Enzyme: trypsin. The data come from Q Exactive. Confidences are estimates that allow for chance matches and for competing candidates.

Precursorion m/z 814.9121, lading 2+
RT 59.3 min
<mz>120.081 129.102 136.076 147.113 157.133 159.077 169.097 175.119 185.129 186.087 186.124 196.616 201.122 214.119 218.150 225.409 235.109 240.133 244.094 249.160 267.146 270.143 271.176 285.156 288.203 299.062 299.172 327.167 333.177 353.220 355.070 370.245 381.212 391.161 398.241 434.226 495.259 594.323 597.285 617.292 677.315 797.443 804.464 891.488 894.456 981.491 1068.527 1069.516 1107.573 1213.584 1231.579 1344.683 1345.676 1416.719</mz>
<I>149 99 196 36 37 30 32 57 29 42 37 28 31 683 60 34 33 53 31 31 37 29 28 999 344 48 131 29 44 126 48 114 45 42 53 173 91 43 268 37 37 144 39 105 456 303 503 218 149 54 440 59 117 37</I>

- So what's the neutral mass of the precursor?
  1627.810 Da, calculated as (m/z − 1.00728) × 2.

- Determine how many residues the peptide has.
  A total of 15 residues.

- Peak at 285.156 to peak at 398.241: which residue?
  A gap of 113.085 fits leucine or isoleucine (L/I), residue mass 113.084.

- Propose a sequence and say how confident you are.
  VNALYSSPSIYTDAK
Chance of being right: 0.99

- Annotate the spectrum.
  129.102 (y1-H2O+); 136.076 (Y immonium); 147.113 (y1+); 157.133 (internal AL-CO); 185.129 (internal AL); 186.087 (internal NA); 186.124 (a2+); 201.122 (y2-NH3+); 214.119 (b2+); 218.150 (y2+); 267.146 (b3-H2O+); 285.156 (b3+); 299.172 (internal NAL); 333.177 (y3+); 370.245 (a4+); 381.212 (b4-NH3+); 398.241 (b4+); 434.226 (y4+); 597.285 (y5+); 677.315 (internal PSIYTD); 894.456 (y8+); 981.491 (y9+); 1068.527 (y10+); 1213.584 (y11-H2O+); 1231.579 (y11+); 1344.683 (y12+)

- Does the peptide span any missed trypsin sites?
  No missed sites.

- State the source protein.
  Alpha-mannosidase (D3TI68), residues 322 to 336 (shared; other genes: 1).